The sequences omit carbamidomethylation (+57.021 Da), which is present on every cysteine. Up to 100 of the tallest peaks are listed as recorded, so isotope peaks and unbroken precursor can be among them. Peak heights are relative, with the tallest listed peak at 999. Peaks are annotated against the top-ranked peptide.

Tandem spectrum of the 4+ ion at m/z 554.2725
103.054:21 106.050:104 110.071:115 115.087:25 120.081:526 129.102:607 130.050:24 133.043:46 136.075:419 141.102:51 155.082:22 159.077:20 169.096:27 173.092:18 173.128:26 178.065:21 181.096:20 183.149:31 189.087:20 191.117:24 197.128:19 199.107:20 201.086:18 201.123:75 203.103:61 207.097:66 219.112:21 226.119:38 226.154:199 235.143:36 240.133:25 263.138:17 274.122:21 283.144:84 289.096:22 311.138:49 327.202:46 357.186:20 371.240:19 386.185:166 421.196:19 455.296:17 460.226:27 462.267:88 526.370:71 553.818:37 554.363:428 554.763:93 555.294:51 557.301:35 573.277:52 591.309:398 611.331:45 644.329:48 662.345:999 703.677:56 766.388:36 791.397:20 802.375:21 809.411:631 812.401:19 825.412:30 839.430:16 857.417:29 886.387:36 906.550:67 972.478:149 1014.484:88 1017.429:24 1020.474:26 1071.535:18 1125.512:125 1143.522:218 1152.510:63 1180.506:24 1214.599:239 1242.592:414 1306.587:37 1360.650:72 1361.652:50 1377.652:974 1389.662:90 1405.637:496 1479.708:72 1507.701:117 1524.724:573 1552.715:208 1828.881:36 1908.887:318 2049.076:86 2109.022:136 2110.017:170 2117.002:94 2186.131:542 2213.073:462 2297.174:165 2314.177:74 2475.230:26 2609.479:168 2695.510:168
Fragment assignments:
106.05  y1
120.08  imm. F
133.04  imm. C(cam)
136.08  imm. Y
173.09  int. AE-CO
173.13  int. VT-CO
189.09  y2-H2O
191.12  int. FA-CO
201.09  int. AE
201.12  int. VT
207.10  y2
219.11  int. FA
226.15  b2
235.14  int. VY-CO
263.14  int. VY
283.14  int. YF-CO
311.14  int. YF
357.19  int. AER
386.19  b3
462.27  y4
591.31  y5
611.33  b5
644.33  y6-H2O
662.35  y6
703.68  b17+++
791.40  y7-H2O
802.38  y13++
809.41  y7
857.42  y14-H2O++
886.39  b7
972.48  y8
1014.48  b8
1071.54  y9
1125.51  b9-H2O
1143.52  b9
1214.60  a10
1242.59  b10
1377.65  a11
1405.64  b11
1524.72  a12
1552.72  b12
1828.88  y15
1908.89  b15
2109.02  b17
2110.02  b17 13C
2117.00  y17
First choice: PKCPKCDKEVYFAERVTS
Estimated probability: 0.99
Modifications: only the fixed ones; Calculated mass: 2213.0609 Da; Error: -0.0 ppm; Matched intensity: 65%; Cleavages seen: 15 of 17; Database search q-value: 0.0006; Neutral mass: 2213.061 Da

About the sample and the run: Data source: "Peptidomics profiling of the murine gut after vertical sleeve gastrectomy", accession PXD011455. Species sampled: Mus musculus. Sample details: extract: 80% acetonitrile supernatant, HLB solid phase extraction, reduced and alkylated peptides. Protease treatment was omitted before the peptides were measured. For these measurements the instrument was Q Exactive.